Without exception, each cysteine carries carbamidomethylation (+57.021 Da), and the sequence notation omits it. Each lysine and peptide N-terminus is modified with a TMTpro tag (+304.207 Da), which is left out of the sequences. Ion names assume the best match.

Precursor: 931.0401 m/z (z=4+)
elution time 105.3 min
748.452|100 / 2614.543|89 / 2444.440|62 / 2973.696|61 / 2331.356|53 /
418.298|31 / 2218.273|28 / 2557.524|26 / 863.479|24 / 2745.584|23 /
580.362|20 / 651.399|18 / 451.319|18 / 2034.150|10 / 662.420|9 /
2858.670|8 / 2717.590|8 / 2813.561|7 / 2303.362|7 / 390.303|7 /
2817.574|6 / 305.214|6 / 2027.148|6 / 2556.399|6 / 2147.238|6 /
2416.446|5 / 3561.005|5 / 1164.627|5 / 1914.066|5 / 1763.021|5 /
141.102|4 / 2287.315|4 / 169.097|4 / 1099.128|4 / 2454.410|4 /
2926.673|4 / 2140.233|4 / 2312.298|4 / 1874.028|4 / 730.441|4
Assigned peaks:
y1 +K	451.32
y2 +E	580.36
y3 +A	651.40
y4 +P	748.45
y5 +D	863.48
y8 +GML	1164.63
b1 +L	418.30
b3 +PF	662.42
b10	1763.02
b12 +RD	2034.15
b13 +L	2147.24
b14 +A	2218.27
b15 +I	2331.36
b16 +L	2444.44
b17 +L	2557.52
b18 +G	2614.54
b19 +M	2745.58
b20 +L	2858.67
b21 +D	2973.70
y4-H2O	730.44
a1	390.30
a15	2303.36
a16	2416.45
a19	2717.59
internal PA-CO	141.10
internal PA	169.10
intact tag	305.21
Possible identities: {"LPFPIIDDKDRDLAILLGMLDPAEK": "confident"}
Modifications: only the fixed ones
Elemental formula: C152[13C]21H285N33[15N]6O47S
Monoisotopic mass: 3720.1357 Da
Intensity explained: 91%
Bond coverage: 16 of 24
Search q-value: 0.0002
Protein's organism: Rattus norvegicus
Order not shown by the fragments: P2-F3, P4-D10, R11-D12

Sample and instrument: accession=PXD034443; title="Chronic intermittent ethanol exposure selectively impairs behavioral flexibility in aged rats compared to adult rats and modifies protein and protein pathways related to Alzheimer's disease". Material from Rattus norvegicus was analysed. The sample: material: hippocampus; time: aged (70 weeks old at start); tmt mix: ethanol gavage and water gavage rats; fraction: 14. Digest: trypsin. The experiment used Q Exactive HF as its mass spectrometer.